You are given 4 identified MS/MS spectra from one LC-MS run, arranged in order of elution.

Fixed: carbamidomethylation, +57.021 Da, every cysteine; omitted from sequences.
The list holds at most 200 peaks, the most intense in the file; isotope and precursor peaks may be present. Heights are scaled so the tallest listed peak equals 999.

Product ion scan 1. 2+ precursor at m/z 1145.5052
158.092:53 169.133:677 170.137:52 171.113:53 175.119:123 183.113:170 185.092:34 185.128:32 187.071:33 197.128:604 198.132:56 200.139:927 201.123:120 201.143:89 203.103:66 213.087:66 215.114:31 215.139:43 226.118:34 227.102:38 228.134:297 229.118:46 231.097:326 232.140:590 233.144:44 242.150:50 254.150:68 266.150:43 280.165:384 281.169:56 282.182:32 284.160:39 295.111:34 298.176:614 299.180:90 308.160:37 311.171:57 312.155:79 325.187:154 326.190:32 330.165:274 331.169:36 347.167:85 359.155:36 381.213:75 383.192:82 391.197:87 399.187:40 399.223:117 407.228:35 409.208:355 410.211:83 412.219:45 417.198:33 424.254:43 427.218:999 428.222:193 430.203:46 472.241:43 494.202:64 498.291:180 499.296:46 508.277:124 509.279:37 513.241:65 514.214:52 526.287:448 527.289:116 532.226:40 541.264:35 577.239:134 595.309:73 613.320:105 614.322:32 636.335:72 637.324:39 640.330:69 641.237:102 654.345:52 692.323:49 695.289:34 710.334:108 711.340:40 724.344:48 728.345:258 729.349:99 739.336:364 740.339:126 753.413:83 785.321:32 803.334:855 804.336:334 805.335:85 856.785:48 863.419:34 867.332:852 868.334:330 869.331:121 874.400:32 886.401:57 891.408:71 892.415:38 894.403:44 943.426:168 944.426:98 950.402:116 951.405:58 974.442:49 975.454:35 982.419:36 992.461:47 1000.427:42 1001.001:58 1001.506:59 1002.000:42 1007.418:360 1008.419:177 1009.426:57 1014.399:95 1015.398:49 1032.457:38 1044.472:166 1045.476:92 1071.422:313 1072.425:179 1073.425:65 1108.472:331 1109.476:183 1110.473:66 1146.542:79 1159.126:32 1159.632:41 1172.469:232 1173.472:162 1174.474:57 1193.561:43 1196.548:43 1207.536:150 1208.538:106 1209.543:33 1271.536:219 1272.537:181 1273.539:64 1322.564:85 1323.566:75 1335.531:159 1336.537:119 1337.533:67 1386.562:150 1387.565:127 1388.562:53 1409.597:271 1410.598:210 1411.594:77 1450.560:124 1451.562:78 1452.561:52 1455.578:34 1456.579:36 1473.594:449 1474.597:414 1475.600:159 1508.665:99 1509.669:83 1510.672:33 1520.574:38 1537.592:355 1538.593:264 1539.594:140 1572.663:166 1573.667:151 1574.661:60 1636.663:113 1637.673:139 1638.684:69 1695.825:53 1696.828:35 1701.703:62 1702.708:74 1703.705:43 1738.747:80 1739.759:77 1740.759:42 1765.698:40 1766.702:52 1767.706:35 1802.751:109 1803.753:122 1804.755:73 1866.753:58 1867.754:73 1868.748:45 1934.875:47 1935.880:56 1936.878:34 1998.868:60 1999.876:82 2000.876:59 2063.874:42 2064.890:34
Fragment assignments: 158.092 -> y1-NH3 | 175.119 -> y1 | 200.139 -> a2 | 201.143 -> a2 isotope | 215.114 -> y2-NH3 | 228.134 -> b2 | 232.140 -> y2 | 233.144 -> y2 isotope | 280.165 -> int PVT-H2O | 281.169 -> int PVT-H2O isotope | 298.176 -> int PVT | 299.180 -> int PVT isotope | 308.160 -> b3-NH3 | 312.155 -> int VTE-H2O | 325.187 -> b3 | 326.190 -> b3 isotope | 330.165 -> int VTE | 331.169 -> int VTE isotope | 347.167 -> y3 | 407.228 -> b4-NH3 | 417.198 -> int TEVS | 424.254 -> b4 | 427.218 -> int PVTE | 428.222 -> int PVTE isotope | 430.203 -> y4-CH4SO | 494.202 -> y4 | 508.277 -> b5-NH3 | 509.279 -> b5-NH3 isotope | 526.287 -> int PVTEV | 527.289 -> int PVTEV isotope | 577.239 -> y5-CH4SO | 613.320 -> int PVTEVS | 614.322 -> int PVTEVS isotope | 636.335 -> b6-H2O | 637.324 -> b6-NH3 | 641.237 -> y5 | 654.345 -> b6 | 753.413 -> b7 | 803.334 -> y7-CH4SO | 804.336 -> y7-CH4SO isotope | 805.335 -> y7-CH4SO 2nd isotope | 867.332 -> y7 | 868.334 -> y7 isotope | 869.331 -> y7 2nd isotope | 950.402 -> y8-CH4SO | 951.405 -> y8-CH4SO isotope | 1007.418 -> y9-CH4SO | 1008.419 -> y9-CH4SO isotope | 1009.426 -> y9-CH4SO 2nd isotope | 1014.399 -> y8 | 1015.398 -> y8 isotope | 1071.422 -> y9 | 1072.425 -> y9 isotope | 1073.425 -> y9 2nd isotope | 1108.472 -> y10-CH4SO | 1109.476 -> y10-CH4SO isotope | 1110.473 -> y10-CH4SO 2nd isotope | 1172.469 -> y10 | 1173.472 -> y10 isotope | 1174.474 -> y10 2nd isotope | 1271.536 -> y11-CH4SO | 1272.537 -> y11-CH4SO isotope | 1273.539 -> y11-CH4SO 2nd isotope | 1335.531 -> y11 | 1336.537 -> y11 isotope | 1337.533 -> y11 2nd isotope | 1386.562 -> y12-CH4SO | 1387.565 -> y12-CH4SO isotope | 1388.562 -> y12-CH4SO 2nd isotope | 1450.560 -> y12 | 1451.562 -> y12 isotope | 1452.561 -> y12 2nd isotope | 1473.594 -> y13-CH4SO | 1474.597 -> y13-CH4SO isotope | 1475.600 -> y13-CH4SO 2nd isotope | 1520.574 -> y13-NH3 | 1537.592 -> y13 | 1538.593 -> y13 isotope | 1539.594 -> y13 2nd isotope | 1572.663 -> y14-CH4SO | 1573.667 -> y14-CH4SO isotope | 1574.661 -> y14-CH4SO 2nd isotope | 1636.663 -> y14 | 1637.673 -> y14 isotope | 1638.684 -> y14 2nd isotope | 1701.703 -> y15-CH4SO | 1702.708 -> y15-CH4SO isotope | 1703.705 -> y15-CH4SO 2nd isotope | 1765.698 -> y15 | 1766.702 -> y15 isotope | 1767.706 -> y15 2nd isotope | 1802.751 -> y16-CH4SO | 1803.753 -> y16-CH4SO isotope | 1804.755 -> y16-CH4SO 2nd isotope | 1866.753 -> y16 | 1867.754 -> y16 isotope | 1868.748 -> y16 2nd isotope | 1998.868 -> y18-CH4SO | 1999.876 -> y18-CH4SO isotope | 2000.876 -> y18-CH4SO 2nd isotope
Leading candidate: NIPVTEVSDYTGFPEM(+15.99)M(+15.99)DGR
P(correct): 99%
Chemical formula: C97H148N24O36S2; Calculated monoisotopic mass: 2288.9929 Da; Source protein: Bifunctional purine biosynthesis protein PurH (purH, B6ENA8)

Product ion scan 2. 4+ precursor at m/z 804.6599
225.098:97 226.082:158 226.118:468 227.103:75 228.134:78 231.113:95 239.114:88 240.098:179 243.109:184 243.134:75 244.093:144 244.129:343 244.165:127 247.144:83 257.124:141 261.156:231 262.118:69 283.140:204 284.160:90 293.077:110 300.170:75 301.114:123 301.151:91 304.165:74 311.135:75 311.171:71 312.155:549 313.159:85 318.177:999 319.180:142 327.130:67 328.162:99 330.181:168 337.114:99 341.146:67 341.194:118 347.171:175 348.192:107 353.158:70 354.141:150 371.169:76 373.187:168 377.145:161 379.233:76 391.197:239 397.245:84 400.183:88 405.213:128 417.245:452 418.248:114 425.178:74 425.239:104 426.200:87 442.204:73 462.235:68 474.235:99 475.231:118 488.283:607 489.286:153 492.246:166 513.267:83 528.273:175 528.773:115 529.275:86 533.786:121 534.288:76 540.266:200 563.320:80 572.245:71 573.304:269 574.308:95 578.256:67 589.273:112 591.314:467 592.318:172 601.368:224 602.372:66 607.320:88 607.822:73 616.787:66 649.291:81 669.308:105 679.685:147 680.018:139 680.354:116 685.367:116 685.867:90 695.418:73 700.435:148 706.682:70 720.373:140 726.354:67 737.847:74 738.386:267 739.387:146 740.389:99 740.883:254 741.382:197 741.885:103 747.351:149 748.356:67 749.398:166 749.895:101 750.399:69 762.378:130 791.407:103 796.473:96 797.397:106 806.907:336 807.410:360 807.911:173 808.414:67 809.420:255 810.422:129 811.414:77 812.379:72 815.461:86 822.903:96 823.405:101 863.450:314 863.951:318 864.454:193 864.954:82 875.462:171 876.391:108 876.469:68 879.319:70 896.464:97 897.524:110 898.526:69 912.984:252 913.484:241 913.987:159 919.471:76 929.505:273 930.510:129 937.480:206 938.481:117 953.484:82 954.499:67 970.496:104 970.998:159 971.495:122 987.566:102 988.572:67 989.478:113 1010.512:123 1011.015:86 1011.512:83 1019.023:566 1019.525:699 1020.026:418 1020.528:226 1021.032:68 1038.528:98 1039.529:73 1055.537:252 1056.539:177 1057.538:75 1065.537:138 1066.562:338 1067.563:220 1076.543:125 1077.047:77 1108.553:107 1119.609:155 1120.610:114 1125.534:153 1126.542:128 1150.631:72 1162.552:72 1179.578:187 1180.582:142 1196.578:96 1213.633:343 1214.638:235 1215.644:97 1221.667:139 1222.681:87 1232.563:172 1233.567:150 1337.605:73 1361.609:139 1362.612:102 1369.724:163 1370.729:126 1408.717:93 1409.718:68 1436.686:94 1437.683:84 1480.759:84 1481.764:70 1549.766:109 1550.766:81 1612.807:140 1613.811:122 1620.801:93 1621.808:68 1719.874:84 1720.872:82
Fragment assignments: 226.118 -> b2-H2O | 227.103 -> b2-NH3 | 228.134 -> int AVG | 243.109 -> int QN | 244.093 -> int DQ | 244.129 -> b2 | 247.144 -> int VF | 257.124 -> int QQ | 261.156 -> y2 | 301.114 -> int DQG | 301.151 -> y3-NH3 | 304.165 -> int GVF | 312.155 -> int PDV | 313.159 -> int PDV isotope | 318.177 -> y3 | 319.180 -> y3 isotope | 327.130 -> int NPD | 328.162 -> int AQQ | 330.181 -> int FTV-H2O | 347.171 -> int FAQ | 348.192 -> int FTV | 371.169 -> int QQN | 373.187 -> b3-H2O | 391.197 -> b3 | 400.183 -> int DQGV | 405.213 -> b7 2+ | 417.245 -> y4 | 418.248 -> y4 isotope | 425.239 -> int PDVI | 426.200 -> int NPDV | 442.204 -> int AQQN | 474.235 -> b4-H2O | 475.231 -> int FAQQ | 488.283 -> y5 | 489.286 -> y5 isotope | 492.246 -> b4 | 533.786 -> y10 2+ | 534.288 -> y10 2+ isotope | 540.266 -> int PDVID | 563.320 -> a5 | 573.304 -> b5-H2O | 574.308 -> b5-H2O isotope | 591.314 -> b5 | 592.318 -> b5 isotope | 601.368 -> y6 | 602.372 -> y6 isotope | 607.320 -> y11 2+ | 607.822 -> y11 2+ isotope | 679.685 -> y19 3+ | 680.018 -> y19 3+ isotope | 680.354 -> y19 3+ 2nd isotope | 685.367 -> y13 2+ | 685.867 -> y13 2+ isotope | 700.435 -> y7 | 720.373 -> b6-H2O | 738.386 -> b6 | 739.387 -> b6 isotope | 740.389 -> b6 2nd isotope | 740.883 -> y14-NH3 2+ | 741.382 -> y14-NH3 2+ isotope | 741.885 -> y14-NH3 2+ 2nd isotope | 749.398 -> y14 2+ | 749.895 -> y14 2+ isotope | 750.399 -> y14 2+ 2nd isotope | 791.407 -> b7-H2O | 806.907 -> y15 2+ | 807.410 -> y15 2+ isotope | 807.911 -> y15 2+ 2nd isotope | 808.414 -> y15 2+ 3rd isotope | 809.420 -> b7 | 810.422 -> b7 isotope | 815.461 -> y8 | 863.450 -> y16 2+ | 863.951 -> y16 2+ isotope | 864.454 -> y16 2+ 2nd isotope | 864.954 -> y16 2+ 3rd isotope | 912.984 -> y17 2+ | 913.484 -> y17 2+ isotope | 913.987 -> y17 2+ 2nd isotope | 919.471 -> b8-H2O | 929.505 -> y9 | 930.510 -> y9 isotope | 937.480 -> b8 | 938.481 -> b8 isotope | 970.496 -> y18 2+ | 970.998 -> y18 2+ isotope | 971.495 -> y18 2+ 2nd isotope | 1010.512 -> y19-NH3 2+ | 1011.015 -> y19-NH3 2+ isotope | 1011.512 -> y19-NH3 2+ 2nd isotope | 1019.023 -> y19 2+ | 1019.525 -> y19 2+ isotope | 1020.026 -> y19 2+ 2nd isotope | 1020.528 -> y19 2+ 3rd isotope | 1065.537 -> b9 | 1066.562 -> y10 | 1067.563 -> y10 isotope | 1162.552 -> b10-NH3 | 1179.578 -> b10 | 1180.582 -> b10 isotope | 1213.633 -> y11 | 1214.638 -> y11 isotope | 1215.644 -> y11 2nd isotope | 1369.724 -> y13 | 1370.729 -> y13 isotope | 1480.759 -> y14-NH3 | 1481.764 -> y14-NH3 isotope | 1612.807 -> y15 | 1613.811 -> y15 isotope
Leading candidate: DKFTVFAQQNPDVIDQGVFHNDVIAVGNK
P(correct): 99%
Chemical formula: C144H219N39O45; Calculated monoisotopic mass: 3214.6047 Da; Source protein: N-succinylarginine dihydrolase (astB, B6EQ59)

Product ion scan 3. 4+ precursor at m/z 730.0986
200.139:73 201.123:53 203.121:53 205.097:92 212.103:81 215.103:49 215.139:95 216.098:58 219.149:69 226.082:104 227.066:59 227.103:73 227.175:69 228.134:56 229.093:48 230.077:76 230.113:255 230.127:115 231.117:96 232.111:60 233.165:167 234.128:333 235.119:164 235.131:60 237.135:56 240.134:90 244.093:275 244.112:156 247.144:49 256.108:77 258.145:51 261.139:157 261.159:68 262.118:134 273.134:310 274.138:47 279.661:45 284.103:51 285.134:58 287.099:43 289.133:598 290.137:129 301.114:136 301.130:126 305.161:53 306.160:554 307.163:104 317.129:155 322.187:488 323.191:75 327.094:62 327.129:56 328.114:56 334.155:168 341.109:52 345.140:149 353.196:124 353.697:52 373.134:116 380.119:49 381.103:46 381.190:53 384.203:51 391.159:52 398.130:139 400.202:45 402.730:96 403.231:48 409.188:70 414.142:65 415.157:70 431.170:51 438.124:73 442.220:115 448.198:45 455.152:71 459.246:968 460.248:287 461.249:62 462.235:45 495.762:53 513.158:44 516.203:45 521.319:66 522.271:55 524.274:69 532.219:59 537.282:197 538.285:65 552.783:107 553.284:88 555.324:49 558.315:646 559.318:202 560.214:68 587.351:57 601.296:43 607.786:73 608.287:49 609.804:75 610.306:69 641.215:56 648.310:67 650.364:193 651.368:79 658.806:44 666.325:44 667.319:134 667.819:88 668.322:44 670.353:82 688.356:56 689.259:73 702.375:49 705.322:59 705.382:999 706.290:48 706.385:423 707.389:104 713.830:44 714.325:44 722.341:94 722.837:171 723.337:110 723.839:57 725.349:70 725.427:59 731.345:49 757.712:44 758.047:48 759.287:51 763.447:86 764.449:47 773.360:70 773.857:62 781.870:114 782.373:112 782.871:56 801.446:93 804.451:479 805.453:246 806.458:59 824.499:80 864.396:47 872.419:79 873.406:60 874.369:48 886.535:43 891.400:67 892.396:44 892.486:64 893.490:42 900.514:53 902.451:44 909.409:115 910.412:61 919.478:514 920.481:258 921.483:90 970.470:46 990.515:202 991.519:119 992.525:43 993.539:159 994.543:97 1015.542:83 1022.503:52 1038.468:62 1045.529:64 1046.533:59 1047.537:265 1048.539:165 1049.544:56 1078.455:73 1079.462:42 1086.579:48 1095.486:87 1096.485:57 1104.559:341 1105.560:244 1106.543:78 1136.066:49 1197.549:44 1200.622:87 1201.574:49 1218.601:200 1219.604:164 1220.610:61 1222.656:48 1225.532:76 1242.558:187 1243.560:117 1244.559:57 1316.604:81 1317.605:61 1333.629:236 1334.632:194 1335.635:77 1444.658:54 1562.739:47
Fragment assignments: 205.097 -> int GF | 212.103 -> int TQ-H2O | 215.103 -> int DV | 215.139 -> int IT | 216.098 -> int NE-CO | 219.149 -> int VF-CO | 226.082 -> int NE-H2O | 229.093 -> int NGG | 230.077 -> int DN | 230.113 -> int TQ | 230.127 -> y3 2+ | 231.117 -> int TQ isotope | 233.165 -> int FI-CO | 237.135 -> int VH | 240.134 -> int EK-H2O | 244.093 -> int NE | 247.144 -> int VF | 258.145 -> int EK | 261.159 -> int FI | 262.118 -> int FN | 279.661 -> y4 2+ | 285.134 -> int HF | 287.099 -> int DNG | 301.114 -> int GGAD | 305.161 -> y2-NH3 | 306.160 -> a2 | 307.163 -> a2 isotope | 322.187 -> y2 | 323.191 -> y2 isotope | 327.129 -> int TQD-H2O | 334.155 -> b2 | 345.140 -> int TQD | 353.196 -> y5 2+ | 353.697 -> y5 2+ isotope | 373.134 -> int NEE | 384.203 -> int FVH | 391.159 -> int FNE | 402.730 -> y6 2+ | 403.231 -> y6 2+ isotope | 409.188 -> int GFGF | 415.157 -> int QDNG | 431.170 -> b3-NH3 | 442.220 -> y3-NH3 | 448.198 -> b3 | 459.246 -> y3 | 460.248 -> y3 isotope | 461.249 -> y3 2nd isotope | 462.235 -> int EKGF | 495.762 -> y8 2+ | 524.274 -> y9 2+ | 552.783 -> y10 2+ | 553.284 -> y10 2+ isotope | 558.315 -> y4 | 559.318 -> y4 isotope | 560.214 -> b4-NH3 | 601.296 -> y11-NH3 2+ | 609.804 -> y11 2+ | 610.306 -> y11 2+ isotope | 658.806 -> y12-NH3 2+ | 667.319 -> y12 2+ | 667.819 -> y12 2+ isotope | 668.322 -> y12 2+ 2nd isotope | 688.356 -> y5-NH3 | 689.259 -> b5-NH3 | 705.382 -> y5 | 706.290 -> b5 | 706.385 -> y5 isotope | 707.389 -> y5 2nd isotope | 722.341 -> y13-H2O 2+ | 722.837 -> y13-NH3 2+ | 723.337 -> y13-NH3 2+ isotope | 723.839 -> y13-NH3 2+ 2nd isotope | 773.360 -> y14-NH3 2+ | 773.857 -> y14-NH3 2+ isotope | 781.870 -> y14 2+ | 782.373 -> y14 2+ isotope | 782.871 -> y14 2+ 2nd isotope | 804.451 -> y6 | 805.453 -> y6 isotope | 806.458 -> y6 2nd isotope | 874.369 -> b7-NH3 | 891.400 -> b7 | 902.451 -> y7-NH3 | 919.478 -> y7 | 920.481 -> y7 isotope | 921.483 -> y7 2nd isotope | 990.515 -> y8 | 991.519 -> y8 isotope | 992.525 -> y8 2nd isotope | 1038.468 -> b8 | 1047.537 -> y9 | 1048.539 -> y9 isotope | 1049.544 -> y9 2nd isotope | 1078.455 -> b9-NH3 | 1079.462 -> b9-NH3 isotope | 1095.486 -> b9 | 1096.485 -> b9 isotope | 1104.559 -> y10 | 1105.560 -> y10 isotope | 1106.543 -> y20 2+ | 1201.574 -> y11-NH3 | 1218.601 -> y11 | 1219.604 -> y11 isotope | 1220.610 -> y11 2nd isotope | 1225.532 -> b10-NH3 | 1242.558 -> b10 | 1243.560 -> b10 isotope | 1244.559 -> b10 2nd isotope | 1316.604 -> y12-NH3 | 1317.605 -> y12-NH3 isotope | 1333.629 -> y12 | 1334.632 -> y12 isotope | 1335.635 -> y12 2nd isotope | 1444.658 -> y13-NH3 | 1562.739 -> y14
Leading candidate: WFNEEKGFGFITQDNGGADVFVHFR
P(correct): 99%
Chemical formula: C136H185N35O38; Calculated monoisotopic mass: 2916.3620 Da

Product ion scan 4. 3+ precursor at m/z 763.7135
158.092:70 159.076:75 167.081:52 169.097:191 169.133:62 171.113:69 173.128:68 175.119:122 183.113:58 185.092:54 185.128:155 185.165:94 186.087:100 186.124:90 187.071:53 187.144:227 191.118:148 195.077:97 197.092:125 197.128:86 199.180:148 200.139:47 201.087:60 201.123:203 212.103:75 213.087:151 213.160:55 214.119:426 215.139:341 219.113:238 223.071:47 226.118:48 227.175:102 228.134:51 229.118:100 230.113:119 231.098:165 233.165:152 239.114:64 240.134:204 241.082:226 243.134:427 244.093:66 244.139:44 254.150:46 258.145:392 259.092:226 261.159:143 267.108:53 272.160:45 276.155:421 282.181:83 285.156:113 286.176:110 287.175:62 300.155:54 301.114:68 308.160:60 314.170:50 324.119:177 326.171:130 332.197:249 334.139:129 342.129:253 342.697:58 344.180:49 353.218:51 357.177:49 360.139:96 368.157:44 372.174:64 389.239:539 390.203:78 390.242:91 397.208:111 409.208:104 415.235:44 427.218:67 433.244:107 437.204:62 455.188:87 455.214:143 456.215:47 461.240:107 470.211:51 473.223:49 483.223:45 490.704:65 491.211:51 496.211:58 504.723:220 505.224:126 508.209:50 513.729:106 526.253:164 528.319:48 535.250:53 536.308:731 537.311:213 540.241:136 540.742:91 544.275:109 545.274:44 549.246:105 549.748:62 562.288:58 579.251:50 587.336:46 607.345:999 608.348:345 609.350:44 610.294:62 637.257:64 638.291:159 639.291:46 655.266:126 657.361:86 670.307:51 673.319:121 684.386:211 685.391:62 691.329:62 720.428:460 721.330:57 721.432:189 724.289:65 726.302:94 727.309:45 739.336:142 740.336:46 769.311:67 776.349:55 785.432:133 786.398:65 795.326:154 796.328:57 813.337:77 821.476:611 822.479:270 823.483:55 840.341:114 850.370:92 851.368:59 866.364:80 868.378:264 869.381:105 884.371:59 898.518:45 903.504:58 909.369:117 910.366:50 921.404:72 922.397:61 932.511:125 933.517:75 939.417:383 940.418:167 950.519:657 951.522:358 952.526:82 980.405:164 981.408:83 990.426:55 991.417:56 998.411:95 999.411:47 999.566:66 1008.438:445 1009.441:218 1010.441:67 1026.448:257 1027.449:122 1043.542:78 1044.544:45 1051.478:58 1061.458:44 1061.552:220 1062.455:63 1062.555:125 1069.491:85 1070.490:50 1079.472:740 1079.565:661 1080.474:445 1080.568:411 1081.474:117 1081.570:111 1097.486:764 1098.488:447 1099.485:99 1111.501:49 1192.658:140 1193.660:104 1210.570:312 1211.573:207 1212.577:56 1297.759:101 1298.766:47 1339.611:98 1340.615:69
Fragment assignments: 158.092 -> int NA-CO | 159.076 -> int AS | 185.128 -> int AI | 186.087 -> int NA | 186.124 -> a2 | 187.144 -> int TI-CO | 191.118 -> int AF-CO | 197.092 -> b2-NH3 | 197.128 -> int TI-H2O | 201.087 -> int EA | 212.103 -> int ASA-H2O | 213.087 -> int TE-H2O | 214.119 -> b2 | 215.139 -> int TI | 219.113 -> int AF | 230.113 -> int ASA | 231.098 -> int TE | 233.165 -> int FL-CO | 239.114 -> int HT | 241.082 -> int EE-H2O | 243.134 -> int IE | 244.139 -> int IE isotope | 254.150 -> int SAI-H2O | 258.145 -> y2-H2O | 259.092 -> int EE | 261.159 -> int FL | 267.108 -> int EH | 272.160 -> int SAI | 276.155 -> y2 | 285.156 -> b3 | 286.176 -> int TIA | 314.170 -> int AIE | 326.171 -> int ETI-H2O | 332.197 -> int IAF | 342.129 -> int EET-H2O | 344.180 -> int ETI | 360.139 -> int EET | 368.157 -> int EHT | 372.174 -> int IEE | 389.239 -> y3 | 390.203 -> int FLE | 390.242 -> y3 isotope | 433.244 -> int TIAF | 455.188 -> int SEHT | 461.240 -> int AFLE | 470.211 -> b9 2+ | 473.223 -> int IEET | 483.223 -> b5-H2O | 504.723 -> b10-H2O 2+ | 505.224 -> b10-H2O 2+ isotope | 513.729 -> b10 2+ | 536.308 -> y4 | 537.311 -> y4 isotope | 540.241 -> b11-H2O 2+ | 540.742 -> b11-H2O 2+ isotope | 549.246 -> b11 2+ | 549.748 -> b11 2+ isotope | 607.345 -> y5 | 608.348 -> y5 isotope | 609.350 -> y5 2nd isotope | 610.294 -> a6 | 638.291 -> b6 | 639.291 -> b6 isotope | 670.307 -> b13 2+ | 720.428 -> y6 | 721.330 -> b7-H2O | 721.432 -> y6 isotope | 739.336 -> b7 | 740.336 -> b7 isotope | 776.349 -> b15-H2O 2+ | 821.476 -> y7 | 822.479 -> y7 isotope | 823.483 -> y7 2nd isotope | 850.370 -> b8-H2O | 851.368 -> b8-H2O isotope | 868.378 -> b8 | 869.381 -> b8 isotope | 921.404 -> b9-H2O | 932.511 -> y8-H2O | 933.517 -> y8-H2O isotope | 939.417 -> b9 | 940.418 -> b9 isotope | 950.519 -> y8 | 951.522 -> y8 isotope | 952.526 -> y8 2nd isotope | 1008.438 -> b10-H2O | 1009.441 -> b10-H2O isotope | 1010.441 -> b10-H2O 2nd isotope | 1026.448 -> b10 | 1027.449 -> b10 isotope | 1061.552 -> y9-H2O | 1062.555 -> y9-H2O isotope | 1069.491 -> a11 | 1070.490 -> a11 isotope | 1079.472 -> b11-H2O | 1079.565 -> y9 | 1080.474 -> b11-H2O isotope | 1080.568 -> y9 isotope | 1081.474 -> b11-H2O 2nd isotope | 1081.570 -> y9 2nd isotope | 1097.486 -> b11 | 1098.488 -> b11 isotope | 1099.485 -> b11 2nd isotope | 1210.570 -> b12 | 1211.573 -> b12 isotope | 1212.577 -> b12 2nd isotope | 1339.611 -> b13 | 1340.615 -> b13 isotope
Leading candidate: VNASEHTEASAIEETIAFLEK
P(correct): 99%
Chemical formula: C99H157N25O37; Calculated monoisotopic mass: 2288.1172 Da; Source protein: Oligoribonuclease (orn, B6EMR3)

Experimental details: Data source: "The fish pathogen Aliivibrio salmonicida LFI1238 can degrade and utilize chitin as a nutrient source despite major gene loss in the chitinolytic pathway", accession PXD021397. Sampled organism(s): Aliivibrio salmonicida LFI1238. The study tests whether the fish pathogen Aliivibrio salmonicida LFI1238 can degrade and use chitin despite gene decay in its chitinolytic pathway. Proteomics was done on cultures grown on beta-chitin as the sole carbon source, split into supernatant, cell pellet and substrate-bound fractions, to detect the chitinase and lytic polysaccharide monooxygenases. Sample details: strain: LFI1238; medium: minimal medium with 1% beta-chitin as sole carbon source; time: mid-exponential phase. The proteins were cleaved with trypsin. Spectra were recorded on Q Exactive using HCD fragmentation.